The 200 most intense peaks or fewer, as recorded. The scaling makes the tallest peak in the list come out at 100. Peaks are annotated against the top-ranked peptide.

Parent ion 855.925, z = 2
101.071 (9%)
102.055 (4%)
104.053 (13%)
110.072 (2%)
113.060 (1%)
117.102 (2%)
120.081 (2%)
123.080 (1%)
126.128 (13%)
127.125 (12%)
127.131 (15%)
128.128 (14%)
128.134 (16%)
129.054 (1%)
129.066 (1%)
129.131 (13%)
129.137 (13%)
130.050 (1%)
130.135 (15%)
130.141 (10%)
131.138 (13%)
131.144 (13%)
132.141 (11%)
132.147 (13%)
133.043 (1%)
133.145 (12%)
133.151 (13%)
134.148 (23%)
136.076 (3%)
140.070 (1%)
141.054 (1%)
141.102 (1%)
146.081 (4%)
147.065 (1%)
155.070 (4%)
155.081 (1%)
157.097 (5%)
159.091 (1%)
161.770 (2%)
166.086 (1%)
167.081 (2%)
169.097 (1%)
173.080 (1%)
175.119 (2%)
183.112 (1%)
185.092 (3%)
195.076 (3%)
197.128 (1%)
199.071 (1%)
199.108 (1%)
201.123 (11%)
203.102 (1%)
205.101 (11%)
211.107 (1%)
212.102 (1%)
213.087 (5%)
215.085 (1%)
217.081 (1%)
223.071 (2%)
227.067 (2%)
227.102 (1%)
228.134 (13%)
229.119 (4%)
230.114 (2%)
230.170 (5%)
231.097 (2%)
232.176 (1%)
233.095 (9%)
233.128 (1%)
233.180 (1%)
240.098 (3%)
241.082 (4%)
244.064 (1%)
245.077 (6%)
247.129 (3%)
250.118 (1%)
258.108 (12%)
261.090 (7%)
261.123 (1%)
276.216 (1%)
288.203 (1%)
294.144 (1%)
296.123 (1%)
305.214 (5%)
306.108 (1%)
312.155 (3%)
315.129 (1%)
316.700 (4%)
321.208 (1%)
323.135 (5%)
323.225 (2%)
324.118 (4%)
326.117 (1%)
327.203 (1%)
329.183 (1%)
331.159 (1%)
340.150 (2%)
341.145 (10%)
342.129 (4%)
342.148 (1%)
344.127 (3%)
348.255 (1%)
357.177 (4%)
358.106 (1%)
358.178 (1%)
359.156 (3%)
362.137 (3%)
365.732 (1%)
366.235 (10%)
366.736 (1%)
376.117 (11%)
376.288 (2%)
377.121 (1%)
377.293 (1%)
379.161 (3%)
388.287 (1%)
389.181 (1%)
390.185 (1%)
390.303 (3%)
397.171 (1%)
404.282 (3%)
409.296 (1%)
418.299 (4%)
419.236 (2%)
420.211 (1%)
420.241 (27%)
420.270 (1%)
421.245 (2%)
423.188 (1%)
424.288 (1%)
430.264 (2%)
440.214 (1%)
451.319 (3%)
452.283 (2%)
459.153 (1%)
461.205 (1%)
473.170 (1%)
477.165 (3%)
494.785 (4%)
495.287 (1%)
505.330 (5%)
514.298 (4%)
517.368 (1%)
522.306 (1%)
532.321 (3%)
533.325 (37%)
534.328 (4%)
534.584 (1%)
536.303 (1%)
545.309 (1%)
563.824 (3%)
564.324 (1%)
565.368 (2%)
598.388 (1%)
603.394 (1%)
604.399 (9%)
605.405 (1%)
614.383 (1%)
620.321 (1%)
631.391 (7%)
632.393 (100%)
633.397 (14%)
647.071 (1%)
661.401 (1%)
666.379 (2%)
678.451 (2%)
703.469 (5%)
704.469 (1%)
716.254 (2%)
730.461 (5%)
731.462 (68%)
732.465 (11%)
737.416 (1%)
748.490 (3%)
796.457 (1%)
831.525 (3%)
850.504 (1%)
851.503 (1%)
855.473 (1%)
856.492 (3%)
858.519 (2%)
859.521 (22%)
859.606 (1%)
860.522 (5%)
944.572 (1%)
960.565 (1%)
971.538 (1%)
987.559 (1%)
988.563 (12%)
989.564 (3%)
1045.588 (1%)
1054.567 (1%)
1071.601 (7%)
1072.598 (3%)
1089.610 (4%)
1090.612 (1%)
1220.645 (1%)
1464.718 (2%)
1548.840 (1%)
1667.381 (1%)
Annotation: 247.129 -> y2 +ID, 420.241 -> b1 +[+304.2071]-D, 533.325 -> b2 +I, 632.393 -> b3 +V, 731.462 -> b4 +V, 859.521 -> b5 +Q, 988.563 -> b6 +E, 1089.610 -> b7 +T, 1220.645 -> b8 +M, 1464.718 -> b10 +ED, 229.119 -> y2-H2O, 614.383 -> b3-H2O, 971.538 -> b6-NH3, 1071.601 -> b7-H2O, 505.330 -> a2, 604.399 -> a3, 703.469 -> a4, 831.525 -> a5, 960.565 -> a6, 203.102 -> internal ET-CO, 205.101 -> internal TM-CO, 213.087 -> internal ET-H2O, 215.085 -> internal TM-H2O, 217.081 -> internal ED-CO, 227.067 -> internal ED-H2O, 228.134 -> internal VQ, 230.114 -> internal QE-CO, 231.097 -> internal ET, 233.095 -> internal TM, 240.098 -> internal QE-H2O, 245.077 -> internal ED, 258.108 -> internal QE, 261.090 -> internal ME, 327.203 -> internal VVQ, 341.145 -> internal QET-H2O, 344.127 -> internal ETM-H2O, 357.177 -> internal VQE, 358.106 -> internal MED-H2O, 359.156 -> internal QET, 362.137 -> internal ETM, 376.117 -> internal MED, 477.165 -> internal TMED, 101.071 -> Imm-Q, 102.055 -> Imm-E, 104.053 -> Imm-M, 305.214 -> intact tag, 126.128 -> reporter, 127.125 -> reporter, 127.131 -> reporter, 128.128 -> reporter, 128.134 -> reporter, 129.131 -> reporter, 129.137 -> reporter, 130.135 -> reporter, 130.141 -> reporter, 131.138 -> reporter, 131.144 -> reporter, 132.141 -> reporter, 132.147 -> reporter, 133.145 -> reporter, 133.151 -> reporter, 134.148 -> reporter, 342.148 -> internal QET-H2O isotope, 358.178 -> internal VQE isotope, 377.121 -> internal MED isotope, 421.245 -> b1 isotope, 534.328 -> b2 isotope, 605.405 -> a3 isotope, 633.397 -> b3 isotope, 704.469 -> a4 isotope, 732.465 -> b4 isotope, 860.522 -> b5 isotope, 989.564 -> b6 isotope, 1072.598 -> b7-H2O isotope, 1090.612 -> b7 isotope
Likeliest peptide: [+304.2071]-DIVVQETMEDID - secure
Elemental formula: C66[13C]7H120N14[15N]2O28S; Monoisotopic mass: 1709.8354 Da; Intensity explained: 76%; Organism: Homo sapiens; Measured neutral mass: 1709.835 Da; Order taken from the database: E9-D10, I11-D12

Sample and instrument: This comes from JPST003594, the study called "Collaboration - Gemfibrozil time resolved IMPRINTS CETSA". Sample from Homo sapiens. Experimental condition: strain: PC3; fraction: 17. The digesting enzyme was trypsin. Peptides were fragmented with HCD and the spectra were recorded on Q Exactive.